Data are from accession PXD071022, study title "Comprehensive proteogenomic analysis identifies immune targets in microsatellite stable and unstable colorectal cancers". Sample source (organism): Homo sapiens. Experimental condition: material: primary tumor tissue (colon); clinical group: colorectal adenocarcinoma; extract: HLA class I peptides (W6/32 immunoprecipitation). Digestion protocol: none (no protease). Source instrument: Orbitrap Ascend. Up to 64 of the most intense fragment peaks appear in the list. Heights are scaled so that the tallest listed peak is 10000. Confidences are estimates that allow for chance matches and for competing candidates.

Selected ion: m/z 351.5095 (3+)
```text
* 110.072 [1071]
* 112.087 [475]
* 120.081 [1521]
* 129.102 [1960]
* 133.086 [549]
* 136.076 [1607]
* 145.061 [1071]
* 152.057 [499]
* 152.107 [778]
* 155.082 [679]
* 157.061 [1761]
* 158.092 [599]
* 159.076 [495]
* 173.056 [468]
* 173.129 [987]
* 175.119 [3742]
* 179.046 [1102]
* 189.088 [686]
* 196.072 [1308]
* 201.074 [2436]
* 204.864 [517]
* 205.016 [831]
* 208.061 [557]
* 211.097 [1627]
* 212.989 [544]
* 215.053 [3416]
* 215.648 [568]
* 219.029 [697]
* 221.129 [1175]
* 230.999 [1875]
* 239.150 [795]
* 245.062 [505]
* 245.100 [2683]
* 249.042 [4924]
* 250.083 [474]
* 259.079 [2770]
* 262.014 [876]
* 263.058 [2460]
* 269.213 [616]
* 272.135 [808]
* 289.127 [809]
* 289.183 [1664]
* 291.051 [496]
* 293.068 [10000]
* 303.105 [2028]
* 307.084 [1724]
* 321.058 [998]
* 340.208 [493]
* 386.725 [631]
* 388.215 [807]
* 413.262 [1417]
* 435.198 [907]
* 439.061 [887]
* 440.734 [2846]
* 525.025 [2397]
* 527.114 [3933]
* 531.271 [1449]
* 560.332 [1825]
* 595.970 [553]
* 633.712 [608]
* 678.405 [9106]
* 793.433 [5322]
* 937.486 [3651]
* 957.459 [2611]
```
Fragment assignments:
  112.087 R-NH3 immonium
  120.081 F immonium
  145.061 a2+
  158.092 y1-NH3+
  173.056 b2+
  175.119 y1+
  215.648 y3++
  289.183 y4++
  388.215 y6-H2O++
  413.262 y3-NH3+
  440.734 y7++
  560.332 y4-NH3+
  678.405 y5+
  793.433 y6+
  937.486 y8+
Top hit: DGSDTFVRR
How sure: confident, 99%
Runners-up: none
Elemental formula: C43H69N15O16
Bond coverage: 7 of 8
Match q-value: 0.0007
Protein match: NADPH oxidase organizer 1 (NOXO1, Q8NFA2)
Location: 32-40
Protein's organism: Homo sapiens